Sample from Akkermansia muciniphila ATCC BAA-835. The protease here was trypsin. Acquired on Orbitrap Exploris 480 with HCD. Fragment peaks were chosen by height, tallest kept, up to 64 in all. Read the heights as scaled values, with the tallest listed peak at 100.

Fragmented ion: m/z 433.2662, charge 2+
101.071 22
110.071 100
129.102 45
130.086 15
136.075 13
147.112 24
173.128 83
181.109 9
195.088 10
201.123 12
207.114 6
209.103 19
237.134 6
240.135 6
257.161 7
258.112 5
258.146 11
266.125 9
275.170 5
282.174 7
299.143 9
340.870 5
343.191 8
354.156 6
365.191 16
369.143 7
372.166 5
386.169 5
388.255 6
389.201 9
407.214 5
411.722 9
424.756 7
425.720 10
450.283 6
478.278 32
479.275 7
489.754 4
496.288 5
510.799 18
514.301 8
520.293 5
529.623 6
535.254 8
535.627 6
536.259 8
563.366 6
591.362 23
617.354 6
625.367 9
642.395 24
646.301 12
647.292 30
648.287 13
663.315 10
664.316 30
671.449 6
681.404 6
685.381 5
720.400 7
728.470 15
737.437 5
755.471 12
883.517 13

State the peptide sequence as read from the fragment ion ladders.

From precursor m/z 433.2662 and charge 2+, the neutral mass comes to 864.518 Da.

We read the y series from the C-terminus, starting from water plus a proton (19.018):
y1 147.112: +128.094 = K
y2 275.170: +128.058 = Q
y3 388.255: +113.085 = L/I
y(n) 671.449: +283.194 = residues not identified by this step
y(n) 728.470: +57.021 = G
From the last y ion to the intact peptide (MH+): 137.06 = H

We read the b series from the N-terminus, starting from a proton (1.007):
b2 195.088: +194.081 = a gap (could be G + H, in either order)
b3 266.125: +71.037 = A
b4 365.191: +99.066 = V
b5 478.278: +113.087 = L/I
b6 591.362: +113.084 = L/I
How far from the last b ion to MH+ minus water? 256.15 = a gap (could be K + Q, in either order)

The peptide comes out as HGAVLLQK, calculated mass 864.518 Da. Caveat: nothing in these steps tells L from I.

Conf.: very strong, 99%
Ions assigned: immonium Q 101.071; immonium H 110.071; y1-18 129.102; y1-17 130.086; y1 147.112; b2 195.088; y2-18 257.161; y2-17 258.146; b3 266.125; y2 275.170; b4 365.191; y3 388.255; precursor-17(2+) 424.756; a5 450.283; b5 478.278; a6 563.366; b6 591.362; y6 671.449; y7 728.470